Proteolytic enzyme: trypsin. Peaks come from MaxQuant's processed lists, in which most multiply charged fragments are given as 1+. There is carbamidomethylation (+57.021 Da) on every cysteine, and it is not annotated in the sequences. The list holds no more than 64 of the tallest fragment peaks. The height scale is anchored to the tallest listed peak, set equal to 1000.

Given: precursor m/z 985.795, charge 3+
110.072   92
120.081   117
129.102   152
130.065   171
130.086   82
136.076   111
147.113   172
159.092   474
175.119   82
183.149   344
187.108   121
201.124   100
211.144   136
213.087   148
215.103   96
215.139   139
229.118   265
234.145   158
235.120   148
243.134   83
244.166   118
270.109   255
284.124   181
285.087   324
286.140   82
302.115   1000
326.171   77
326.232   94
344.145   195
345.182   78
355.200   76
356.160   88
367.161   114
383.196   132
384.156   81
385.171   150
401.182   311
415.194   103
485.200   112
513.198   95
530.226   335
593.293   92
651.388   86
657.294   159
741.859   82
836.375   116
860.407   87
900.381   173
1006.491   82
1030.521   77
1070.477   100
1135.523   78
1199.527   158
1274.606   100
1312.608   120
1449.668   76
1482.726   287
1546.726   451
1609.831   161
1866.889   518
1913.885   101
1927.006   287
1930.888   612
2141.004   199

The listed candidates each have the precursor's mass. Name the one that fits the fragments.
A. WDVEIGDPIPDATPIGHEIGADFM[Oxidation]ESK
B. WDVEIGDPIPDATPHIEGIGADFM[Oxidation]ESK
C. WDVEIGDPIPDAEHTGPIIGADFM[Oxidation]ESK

Candidate B: WDVEIGDPIPDATPHIEGIGADFM[Oxidation]ESK.

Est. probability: 0.99
Identified fragments: {"110.072": "imm H", "120.081": "imm F", "129.102": "y1-H2O", "130.086": "y1-NH3", "147.113": "y1", "159.092": "imm W", "183.149": "internal-PI-CO", "187.108": "internal-DV-CO", "201.124": "internal-VE-CO", "211.144": "internal-PI", "213.087": "internal-DP", "215.103": "internal-DV", "215.139": "internal-EI-CO", "229.118": "internal-VE", "234.145": "y2", "235.120": "internal-PH", "243.134": "internal-EI", "270.109": "internal-GDP", "284.124": "internal-PDA", "286.140": "internal-IGD", "302.115": "b2", "326.171": "internal-DPI", "344.145": "internal-DVE", "345.182": "y3-H2O", "383.196": "internal-IGDP", "385.171": "internal-PDAT", "401.182": "b3", "530.226": "b4", "593.293": "y5-CH4SO", "657.294": "y5", "836.375": "y8-CH4SO", "900.381": "y8", "1006.491": "y10-CH4SO", "1070.477": "y10", "1135.523": "y11-CH4SO", "1199.527": "y11", "1312.608": "y12", "1449.668": "y13", "1482.726": "y14-CH4SO", "1546.726": "y14", "1866.889": "y18-CH4SO", "1930.888": "y18", "2141.004": "y20"}